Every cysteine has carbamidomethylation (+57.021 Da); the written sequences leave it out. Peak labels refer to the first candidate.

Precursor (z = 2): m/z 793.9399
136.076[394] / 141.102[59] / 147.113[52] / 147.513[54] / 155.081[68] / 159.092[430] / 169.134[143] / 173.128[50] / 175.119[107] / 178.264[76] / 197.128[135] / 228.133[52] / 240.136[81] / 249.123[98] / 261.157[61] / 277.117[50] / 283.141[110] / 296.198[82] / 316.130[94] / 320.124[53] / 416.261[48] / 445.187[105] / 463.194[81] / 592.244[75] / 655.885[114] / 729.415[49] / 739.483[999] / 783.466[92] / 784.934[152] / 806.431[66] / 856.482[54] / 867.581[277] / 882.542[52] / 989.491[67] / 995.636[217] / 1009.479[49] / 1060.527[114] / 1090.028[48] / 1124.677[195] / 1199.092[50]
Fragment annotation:
159.092 Imm-W
175.119 y1
249.123 a2
277.117 b2
316.130 int. WE
416.261 y3
445.187 b3-H2O
463.194 b3
592.244 b4
655.885 y10²⁺
729.415 y11²⁺
739.483 y6
784.934 precursor-H2O²⁺
867.581 y7
995.636 y8
1124.677 y9
Peptide call: EFWEQKPLLIQR
Confidence in the match: 0.99
Modifications: none; Molecular formula: C75H115N19O19; Calculated mass: 1585.8617 Da; Error: +2.3 ppm; From protein: Ribosomal oxygenase 2 (Riox2, Q8CD15); Precursor neutral mass: 1585.865 Da

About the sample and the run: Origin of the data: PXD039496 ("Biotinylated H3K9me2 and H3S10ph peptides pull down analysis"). Sample source (organism): Mus musculus. Sample conditions: strain: EGFP-SSC cell line; material: spermatogonial stem cell lysate; treatment: H3S10ph peptide bait; time: 48 h differentiation co-culture; extract: biotin-streptavidin peptide pull-down, on-bead digest. Proteins were cut into peptides with trypsin. Instrument = Orbitrap Fusion Lumos. These are deconvoluted peaks, so an ion of higher charge, the precursor included, can appear at its 1+ m/z.